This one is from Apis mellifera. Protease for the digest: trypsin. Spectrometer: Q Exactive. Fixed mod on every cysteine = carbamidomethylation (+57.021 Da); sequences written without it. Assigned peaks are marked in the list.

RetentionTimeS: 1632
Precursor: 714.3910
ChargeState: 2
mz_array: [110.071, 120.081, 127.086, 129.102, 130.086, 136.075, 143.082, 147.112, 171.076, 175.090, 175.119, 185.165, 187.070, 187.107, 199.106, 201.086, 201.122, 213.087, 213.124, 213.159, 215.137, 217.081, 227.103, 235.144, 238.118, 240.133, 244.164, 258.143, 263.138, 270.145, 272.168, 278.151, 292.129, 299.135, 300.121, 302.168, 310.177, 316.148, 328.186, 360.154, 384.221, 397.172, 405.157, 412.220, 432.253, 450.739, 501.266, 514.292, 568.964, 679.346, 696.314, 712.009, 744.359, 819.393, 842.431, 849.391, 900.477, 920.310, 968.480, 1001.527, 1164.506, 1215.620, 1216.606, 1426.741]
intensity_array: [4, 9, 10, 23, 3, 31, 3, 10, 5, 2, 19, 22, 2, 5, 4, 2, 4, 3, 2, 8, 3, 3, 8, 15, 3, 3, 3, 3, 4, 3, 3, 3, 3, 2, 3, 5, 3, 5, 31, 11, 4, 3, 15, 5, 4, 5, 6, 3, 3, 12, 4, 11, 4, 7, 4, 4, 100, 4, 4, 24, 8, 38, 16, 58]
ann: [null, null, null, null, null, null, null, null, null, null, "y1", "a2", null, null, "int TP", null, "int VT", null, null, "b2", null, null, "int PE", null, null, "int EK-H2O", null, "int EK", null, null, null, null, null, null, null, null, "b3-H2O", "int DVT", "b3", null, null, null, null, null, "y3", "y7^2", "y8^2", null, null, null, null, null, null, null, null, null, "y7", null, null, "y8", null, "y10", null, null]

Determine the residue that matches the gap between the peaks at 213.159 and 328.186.
The difference is 115.027, which corresponds to aspartate (D), residue mass 115.027.

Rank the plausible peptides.
LVDVTPEIEKER
Confidence in the match: 99%
Alternatives: none in contention

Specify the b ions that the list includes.
b2 and b3.

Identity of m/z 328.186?
Peak m/z 328.186 -> b3: the first 3 residues (LVD), charge 1+.

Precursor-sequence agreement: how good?
Expected m/z 714.3907; deviation +0.5 ppm.